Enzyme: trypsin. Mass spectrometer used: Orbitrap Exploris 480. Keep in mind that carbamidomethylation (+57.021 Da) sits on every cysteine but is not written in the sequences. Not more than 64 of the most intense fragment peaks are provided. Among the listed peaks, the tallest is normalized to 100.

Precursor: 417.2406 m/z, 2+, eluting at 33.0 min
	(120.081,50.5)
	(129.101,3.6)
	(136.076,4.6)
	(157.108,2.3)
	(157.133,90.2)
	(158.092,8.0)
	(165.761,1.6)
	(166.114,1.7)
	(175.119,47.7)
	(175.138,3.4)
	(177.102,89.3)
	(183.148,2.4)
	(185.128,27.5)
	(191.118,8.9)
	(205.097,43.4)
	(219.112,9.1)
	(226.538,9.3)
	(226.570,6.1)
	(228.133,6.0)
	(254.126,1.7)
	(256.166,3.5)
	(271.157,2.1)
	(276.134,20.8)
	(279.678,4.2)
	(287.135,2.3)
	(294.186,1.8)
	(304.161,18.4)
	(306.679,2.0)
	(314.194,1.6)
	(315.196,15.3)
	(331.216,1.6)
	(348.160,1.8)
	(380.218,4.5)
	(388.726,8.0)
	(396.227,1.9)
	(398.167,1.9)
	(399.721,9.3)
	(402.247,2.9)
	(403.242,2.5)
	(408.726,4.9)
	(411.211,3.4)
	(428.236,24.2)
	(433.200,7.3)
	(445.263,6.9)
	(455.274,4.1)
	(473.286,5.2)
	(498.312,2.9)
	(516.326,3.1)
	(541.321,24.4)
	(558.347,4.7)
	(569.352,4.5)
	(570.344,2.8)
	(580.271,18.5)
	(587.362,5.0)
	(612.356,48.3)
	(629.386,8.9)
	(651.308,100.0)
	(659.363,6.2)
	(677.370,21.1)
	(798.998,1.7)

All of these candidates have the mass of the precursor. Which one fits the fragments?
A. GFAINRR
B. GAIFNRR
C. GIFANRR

GFAINRR (A).

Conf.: secure
Ion assignments: 120.081 is immonium F | 157.108 is y1-H2O | 157.133 is int AI-CO | 158.092 is y1-NH3 | 175.119 is y1 | 177.102 is a2 | 185.128 is int AI | 191.118 is int FA-CO | 205.097 is b2 | 219.112 is int FA | 228.133 is int IN | 276.134 is b3 | 279.678 is y4 2+ | 306.679 is y5-NH3 2+ | 314.194 is y2-NH3 | 315.196 is y5 2+ | 331.216 is y2 | 380.218 is y6-NH3 2+ | 388.726 is y6 2+ | 408.726 is precursor-NH3 2+ | 428.236 is y3-NH3 | 445.263 is y3 | 455.274 is int AINR | 541.321 is y4-NH3 | 558.347 is y4 | 612.356 is y5-NH3 | 629.386 is y5 | 659.363 is b6